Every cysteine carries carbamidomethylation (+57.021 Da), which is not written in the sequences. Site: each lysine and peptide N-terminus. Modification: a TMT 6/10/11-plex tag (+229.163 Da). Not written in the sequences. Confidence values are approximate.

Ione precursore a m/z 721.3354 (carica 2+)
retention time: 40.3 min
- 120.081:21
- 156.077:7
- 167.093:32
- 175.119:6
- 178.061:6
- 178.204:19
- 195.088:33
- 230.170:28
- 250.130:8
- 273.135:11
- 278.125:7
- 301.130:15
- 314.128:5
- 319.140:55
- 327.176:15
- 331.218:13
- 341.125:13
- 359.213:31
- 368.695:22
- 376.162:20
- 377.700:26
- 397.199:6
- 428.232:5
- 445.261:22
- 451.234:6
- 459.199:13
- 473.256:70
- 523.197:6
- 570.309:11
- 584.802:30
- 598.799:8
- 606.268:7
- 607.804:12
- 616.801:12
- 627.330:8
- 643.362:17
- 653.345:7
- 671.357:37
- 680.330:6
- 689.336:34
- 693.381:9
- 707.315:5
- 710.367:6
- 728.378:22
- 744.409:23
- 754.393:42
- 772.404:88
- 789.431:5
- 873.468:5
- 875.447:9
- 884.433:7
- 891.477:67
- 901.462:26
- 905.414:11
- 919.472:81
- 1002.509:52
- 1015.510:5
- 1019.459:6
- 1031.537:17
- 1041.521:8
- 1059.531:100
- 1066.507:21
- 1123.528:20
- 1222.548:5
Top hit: ENPTTFM(ox)GHY
Probability: 99%
Alternative assignments: none close
PTMs: oxidation on M7
Formula: C61[13C]4H93N14[15N]O20S
Calculated mass: 1440.6547 Da
Mass error: +1.1 ppm
Matched intensity: 75%
From protein: Albumin (Alb, P07724)
Position in protein: 153-162
Specificity: one end was not made by the enzyme
Order not fixed by the main ion series: H9-Y10
Ion assignments:
ion	m/z
b8-CH4SO	1059.531
b5	772.404
b6	919.472
b2	473.256
a6	891.477
y2	319.140
b7-CH4SO	1002.509
b5-H2O	754.393
b4	671.357
p-CH4SO²⁺	689.336
internal GH	195.088
internal GH-CO	167.093
b1	359.213
intact tag	230.170
b6-H2O	901.462
a5	744.409
a2	445.261
b7	1066.507
Imm-F	120.081
b8	1123.528
y3	376.162
a4	643.362
y2-H2O	301.130
a1	331.218
y4-CH4SO	459.199
b3	570.309
y8-CH4SO	905.414
b4-H2O	653.345
y5-CH4SO	606.268
y9-CH4SO	1019.459
y4	523.197
y6-CH4SO	707.315

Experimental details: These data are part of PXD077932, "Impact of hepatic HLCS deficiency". Source organism: Mus musculus. Experimental condition: run type: fraction series; material: liver; genotype: Hlcs floxed; time: 24 h fasted; tmt mix: eGFP-injected control and iCre-injected Hlcs liver knockout; fraction: 11. For digestion, trypsin was used. Note that the data were acquired on Orbitrap Fusion Lumos with HCD fragmentation.